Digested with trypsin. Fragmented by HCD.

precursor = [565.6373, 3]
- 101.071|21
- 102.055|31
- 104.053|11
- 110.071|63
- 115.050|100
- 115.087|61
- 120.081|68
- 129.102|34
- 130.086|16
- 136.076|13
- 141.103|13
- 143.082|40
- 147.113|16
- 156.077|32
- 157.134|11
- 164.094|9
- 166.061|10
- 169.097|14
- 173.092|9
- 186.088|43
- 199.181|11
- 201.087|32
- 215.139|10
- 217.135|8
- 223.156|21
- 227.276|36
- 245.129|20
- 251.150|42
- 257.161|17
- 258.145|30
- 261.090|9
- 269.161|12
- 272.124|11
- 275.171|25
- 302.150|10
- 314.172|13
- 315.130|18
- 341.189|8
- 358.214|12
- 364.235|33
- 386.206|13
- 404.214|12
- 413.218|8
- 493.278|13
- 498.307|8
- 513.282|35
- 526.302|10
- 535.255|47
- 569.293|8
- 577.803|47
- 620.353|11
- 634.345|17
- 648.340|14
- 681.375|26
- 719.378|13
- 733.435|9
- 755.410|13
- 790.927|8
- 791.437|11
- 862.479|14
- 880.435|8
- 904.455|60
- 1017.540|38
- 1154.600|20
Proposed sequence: (carb)-AAEIIHIGQAIMEQK, fairly high, 85%
PTMs: carbamylation on the N-terminus; Elemental formula: C73H123N21O23S; Calculated monoisotopic mass: 1693.8821 Da; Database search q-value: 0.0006; Order not fixed by the main ion series: G8-Q9
Fragment assignments: Q immonium (101.071) | E immonium (102.055) | M immonium (104.053) | H immonium (110.071) | b1 (115.050) | y1-H2O (129.102) | y1-NH3 (130.086) | y1 (147.113) | int. AE-CO (173.092) | b2 (186.088) | int. AE (201.087) | int. IH-CO (223.156) | int. IH (251.150) | y2-H2O (257.161) | y2-NH3 (258.145) | int. ME (261.090) | y2 (275.171) | int. AEI (314.172) | b3 (315.130) | int. IIH (364.235) | y3-H2O (386.206) | y3 (404.214) | int. EIIH (493.278) | y4 (535.255) | y10-NH3 2+ (569.293) | y10 2+ (577.803) | y11 2+ (634.345) | y5 (648.340) | y6 (719.378) | y13 2+ (755.410) | y14 2+ (790.927) | b7 (791.437) | y8 (904.455) | y9 (1017.540) | y10 (1154.600)